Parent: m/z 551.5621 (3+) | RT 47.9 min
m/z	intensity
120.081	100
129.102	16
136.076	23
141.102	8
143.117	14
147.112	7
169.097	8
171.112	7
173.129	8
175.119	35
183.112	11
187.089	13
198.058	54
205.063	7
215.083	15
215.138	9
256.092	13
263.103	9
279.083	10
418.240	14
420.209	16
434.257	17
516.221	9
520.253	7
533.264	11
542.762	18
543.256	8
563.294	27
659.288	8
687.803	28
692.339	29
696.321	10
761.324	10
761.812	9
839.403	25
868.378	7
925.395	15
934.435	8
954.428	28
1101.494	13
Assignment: MM[Oxidation]GSEFDFEEMKR
Confidence: 80%
Competing matches: M[Oxidation]MGSEFDFEEMKR, 20%
Positional isomers that this scan does not fully resolve.
Source protein: Rab GDP dissociation inhibitor beta (GDI2, P50397)
Location: 424-436
Taxon: Bos taurus
Precursor neutral mass: 1651.664 Da
Fragment ions (best match): 175.12 (y1+) | 434.26 (y3+) | 563.29 (y4+) | 692.34 (y5+) | 839.40 (y6+) | 420.21 (y6++) | 954.43 (y7+) | 1101.49 (y8+) | 659.29 (y10++) | 687.80 (y11++) | 761.32 (y12++) | 279.08 (b2+) | 215.08 (b2-CH4SO+) | 205.06 (int. M[Oxidation]G) | 263.10 (int. FD) | 120.08 (immonium F)
Probably co-isolated: VAGAGAVGFGGDYDGVSR, 3+, precursor 552.26. Ions: 171.11 (b2+) | 418.24 (y4+) | 533.26 (y5+) | 868.38 (y8+) | 925.40 (y9+)

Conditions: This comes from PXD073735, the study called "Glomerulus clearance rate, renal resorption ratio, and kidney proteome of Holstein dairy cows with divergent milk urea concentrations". The biological material was derived from Bos taurus. The study asks why Holstein dairy cows with high milk urea concentrations have lower renal clearance of urea, uric acid and creatinine. It compares renal clearance and the kidney cortex and medulla proteome of 9 high-milk-urea cows with 9 low-milk-urea cows kept on the same diet. Proteins were subjected to digestion with trypsin. Instrument used: Q Exactive HF.